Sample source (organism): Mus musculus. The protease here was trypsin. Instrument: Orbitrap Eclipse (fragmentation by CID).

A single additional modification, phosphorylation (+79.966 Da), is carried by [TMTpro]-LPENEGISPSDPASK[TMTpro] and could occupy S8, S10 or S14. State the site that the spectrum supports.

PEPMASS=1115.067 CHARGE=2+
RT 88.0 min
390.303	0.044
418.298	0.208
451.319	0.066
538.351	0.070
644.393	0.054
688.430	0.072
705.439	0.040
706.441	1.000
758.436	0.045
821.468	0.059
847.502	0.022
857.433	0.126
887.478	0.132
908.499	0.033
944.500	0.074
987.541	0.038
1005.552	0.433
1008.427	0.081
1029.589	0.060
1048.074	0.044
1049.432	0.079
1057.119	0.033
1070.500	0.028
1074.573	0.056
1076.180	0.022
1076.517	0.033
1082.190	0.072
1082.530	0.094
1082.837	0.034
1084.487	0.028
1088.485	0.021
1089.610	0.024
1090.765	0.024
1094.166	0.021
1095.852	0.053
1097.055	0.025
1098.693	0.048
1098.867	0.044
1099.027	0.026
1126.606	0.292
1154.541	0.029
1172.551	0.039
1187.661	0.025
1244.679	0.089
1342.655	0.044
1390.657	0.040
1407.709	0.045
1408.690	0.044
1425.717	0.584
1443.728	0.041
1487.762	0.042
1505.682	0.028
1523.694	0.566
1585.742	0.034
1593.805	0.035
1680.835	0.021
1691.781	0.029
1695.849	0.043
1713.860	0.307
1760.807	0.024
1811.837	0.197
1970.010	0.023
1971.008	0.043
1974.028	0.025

The observation of y6 at 908.499 and y7 at 1005.552 is consistent with S8 and inconsistent with S10. y4 at 706.441, y7 at 1005.552 and b11 at 1523.694: consistent with S8, not with S14. The location is S8: [TMTpro]-LPENEGIS[Phospho]PSDPASK[TMTpro].

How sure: 99%
What each peak is: 390.303 a1; 418.298 b1; 451.319 y1; 538.351 y2; 644.393 b3; 688.430 y4-H2O; 706.441 y4; 758.436 b4; 821.468 y5; 857.433 y14-H3PO4²⁺; 887.478 b5; 908.499 y6; 944.500 b6; 987.541 y7-H2O; 1005.552 y7; 1074.573 y8-H3PO4; 1126.606 b8-H3PO4; 1154.541 y8-H2O; 1172.551 y8; 1187.661 y9-H3PO4; 1244.679 y10-H3PO4; 1342.655 y10; 1390.657 b10-H2O; 1425.717 b11-H3PO4; 1487.762 y12-H3PO4; 1505.682 b11-H2O; 1523.694 b11; 1585.742 y12; 1593.805 b13-H3PO4; 1680.835 b14-H3PO4; 1691.781 b13; 1713.860 y14-H3PO4; 1760.807 b14-H2O; 1811.837 y14